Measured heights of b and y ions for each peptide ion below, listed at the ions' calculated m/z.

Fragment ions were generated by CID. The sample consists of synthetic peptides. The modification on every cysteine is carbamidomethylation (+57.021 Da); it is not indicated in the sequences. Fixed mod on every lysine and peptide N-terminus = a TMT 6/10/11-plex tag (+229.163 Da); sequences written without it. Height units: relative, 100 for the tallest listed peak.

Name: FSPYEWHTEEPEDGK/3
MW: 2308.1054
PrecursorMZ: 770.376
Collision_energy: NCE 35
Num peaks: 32
376.2757 6 y1
377.2386 12 b1
387.7134 5 y5^2
433.2972 96 y2
464.2707 12 b2
548.3242 27 y3
567.2798 2 y8^2
588.7874 52 b7^2
635.8093 18 y9^2
639.3113 69 b8^2
677.3668 10 y4
703.8326 68 b9^2
724.3867 13 b4
728.8489 45 y10^2
774.4195 26 y5
793.3702 1 y11^2
816.8802 9 b11^2
853.4293 100 b5
874.9019 2 y12^2
881.4016 4 b12^2
903.4621 37 y6
923.4283 8 y13^2
938.9150 53 b13^2
966.9443 3 y14^2
967.4257 6 b14^2
1032.5046 28 y7
1039.5087 63 b6
1133.5524 41 y8
1176.5675 14 b7
1270.6113 2 y9
1406.6578 1 b9
1535.7004 1 b10

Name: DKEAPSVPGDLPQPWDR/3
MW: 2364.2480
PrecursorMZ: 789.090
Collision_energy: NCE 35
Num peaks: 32
345.1971 5 b1
399.6983 2 y6^2
416.2525 16 b3^2
451.7710 16 b4^2
500.2974 5 b5^2
543.8134 55 b6^2
573.2780 11 y4
590.7909 24 y10^2
593.3476 69 b7^2
640.3251 2 y11^2
641.8740 4 b8^2
670.3847 5 b9^2
701.3365 4 y5
702.4550 2 b2
727.8982 100 b10^2
732.3675 5 y13^2
767.8860 49 y14^2
798.3893 29 y6
831.4976 4 b3
832.4073 4 y15^2
896.9959 9 b13^2
902.5347 13 b4
911.4734 44 y7
1011.0363 5 y16^2
1026.5004 4 y8
1083.5217 5 y9
1086.6195 5 b6
1096.0754 7 b16^2
1180.5746 58 y10
1185.6880 22 b7
1463.7278 7 y13
1534.7649 2 y14

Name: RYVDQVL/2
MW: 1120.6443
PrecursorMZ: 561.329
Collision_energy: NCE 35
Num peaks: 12
231.1703 2 y2
359.2289 3 y3
382.2186 100 b4^2
386.2713 2 b1
446.2479 53 b5^2
474.2558 2 y4
495.7821 50 b6^2
549.3347 1 b2
648.4031 2 b3
763.4300 23 b4
891.4886 8 b5
990.5570 2 b6

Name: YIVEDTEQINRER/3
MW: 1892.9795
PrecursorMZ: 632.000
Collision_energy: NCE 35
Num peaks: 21
230.6350 3 y3^2
304.1616 2 y2
344.1985 1 y5^2
393.2336 5 b1
408.2278 9 y6^2
506.3176 8 b2
523.2729 100 y8^2
574.3056 2 y4
580.7864 15 y9^2
605.3860 11 b3
645.3077 1 y10^2
694.8419 2 y11^2
734.4286 11 b4
751.3839 10 y12^2
795.9199 5 b11^2
815.4482 1 y6
849.4556 42 b5
860.4412 31 b12^2
950.5032 3 b6
1079.5458 4 b7
1207.6044 1 b8

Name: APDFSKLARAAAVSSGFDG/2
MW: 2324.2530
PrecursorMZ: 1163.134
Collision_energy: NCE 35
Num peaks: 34
398.2601 2 b2
513.2870 16 b3
569.2202 1 y6
660.3555 1 b4
722.9374 4 b9^2
747.3875 2 b5
758.4560 4 b10^2
789.9437 1 y14^2
793.9746 12 b11^2
829.4932 23 b12^2
879.0273 27 b13^2
881.4000 2 y10
906.9939 24 y16^2
922.5433 10 b14^2
964.5074 2 y17^2
966.0594 3 b15^2
994.5701 10 b16^2
1013.0338 14 y18^2
1037.5011 4 y11
1068.1044 9 b17^2
1104.6454 5 b6
1108.5382 7 y12
1125.6178 100 b18^2
1217.7294 4 b7
1221.6222 3 y13
1288.7666 2 b8
1444.8677 2 b9
1515.9048 2 b10
1578.8801 2 y14
1586.9419 4 b11
1657.9790 3 b12
1665.9121 1 y15
1757.0474 3 b13
1812.9806 13 y16

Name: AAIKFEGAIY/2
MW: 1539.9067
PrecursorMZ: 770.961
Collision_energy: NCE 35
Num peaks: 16
301.2073 4 b1
372.2444 4 b2
485.3285 4 b3
495.3311 4 b5^2
559.8524 22 b6^2
588.3631 22 b7^2
623.8817 60 b8^2
680.4236 100 b9^2
699.3348 1 y6
842.5864 3 b4
989.6548 1 b5
1056.5928 6 y7
1118.6974 1 b6
1169.6768 3 y8
1240.7139 4 y9
1246.7560 2 b8